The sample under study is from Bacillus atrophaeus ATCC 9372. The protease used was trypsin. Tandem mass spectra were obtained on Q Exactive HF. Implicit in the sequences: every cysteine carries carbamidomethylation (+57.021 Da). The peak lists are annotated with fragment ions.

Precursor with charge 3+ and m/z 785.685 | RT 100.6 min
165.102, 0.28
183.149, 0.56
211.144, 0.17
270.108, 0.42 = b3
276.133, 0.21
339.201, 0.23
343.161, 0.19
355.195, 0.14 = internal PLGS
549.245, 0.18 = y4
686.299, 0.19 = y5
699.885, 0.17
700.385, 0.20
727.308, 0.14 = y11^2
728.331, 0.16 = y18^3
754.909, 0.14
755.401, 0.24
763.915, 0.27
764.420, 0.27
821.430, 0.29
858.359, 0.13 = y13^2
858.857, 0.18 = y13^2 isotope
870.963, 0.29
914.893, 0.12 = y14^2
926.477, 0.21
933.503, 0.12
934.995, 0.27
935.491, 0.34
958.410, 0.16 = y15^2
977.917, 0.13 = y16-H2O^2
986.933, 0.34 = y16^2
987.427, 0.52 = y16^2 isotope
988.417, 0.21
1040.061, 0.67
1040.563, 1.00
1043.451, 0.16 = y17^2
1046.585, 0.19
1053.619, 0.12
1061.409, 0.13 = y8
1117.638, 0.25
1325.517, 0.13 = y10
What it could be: {"DGPLGSLFDKTYDEMHCNQK": "very strong, 99%"}
Mods: only the fixed ones | Molecular formula: C100H151N27O35S2 | Theoretical neutral mass: 2354.0307 Da | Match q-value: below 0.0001 | Protein: Stage V sporulation protein AD (BATR1942_09985, A0ABM5LYG5) | Position in protein: 30-49 | Species: Bacillus atrophaeus | Neutral mass: 2354.033 Da